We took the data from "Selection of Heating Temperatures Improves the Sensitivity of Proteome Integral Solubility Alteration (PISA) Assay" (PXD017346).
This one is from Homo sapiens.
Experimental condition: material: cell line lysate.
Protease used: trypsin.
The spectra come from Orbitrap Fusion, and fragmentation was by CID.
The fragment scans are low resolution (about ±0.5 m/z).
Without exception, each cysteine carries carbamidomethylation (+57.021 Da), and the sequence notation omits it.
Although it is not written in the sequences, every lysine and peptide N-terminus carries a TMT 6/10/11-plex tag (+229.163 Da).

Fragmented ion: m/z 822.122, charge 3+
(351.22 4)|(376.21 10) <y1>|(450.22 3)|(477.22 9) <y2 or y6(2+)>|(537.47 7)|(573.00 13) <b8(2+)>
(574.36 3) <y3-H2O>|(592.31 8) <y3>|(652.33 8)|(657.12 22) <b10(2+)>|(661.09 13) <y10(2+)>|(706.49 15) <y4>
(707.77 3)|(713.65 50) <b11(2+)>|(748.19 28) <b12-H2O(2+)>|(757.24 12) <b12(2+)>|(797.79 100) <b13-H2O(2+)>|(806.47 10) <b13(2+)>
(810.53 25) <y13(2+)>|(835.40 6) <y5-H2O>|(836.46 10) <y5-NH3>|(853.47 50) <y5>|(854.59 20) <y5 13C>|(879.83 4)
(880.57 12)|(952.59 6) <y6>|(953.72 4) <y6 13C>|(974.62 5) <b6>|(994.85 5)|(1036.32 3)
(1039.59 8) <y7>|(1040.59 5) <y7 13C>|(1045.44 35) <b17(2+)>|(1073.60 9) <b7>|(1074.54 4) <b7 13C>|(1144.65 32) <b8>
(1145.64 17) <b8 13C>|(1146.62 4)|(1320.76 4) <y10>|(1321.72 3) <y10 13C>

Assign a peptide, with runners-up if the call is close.
LWNTTEVAPALSVFNDTK
Assignment confidence: confident

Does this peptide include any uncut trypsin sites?
None were missed.

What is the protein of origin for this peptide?
Striatin (STRN, O43815), residues 595 to 612.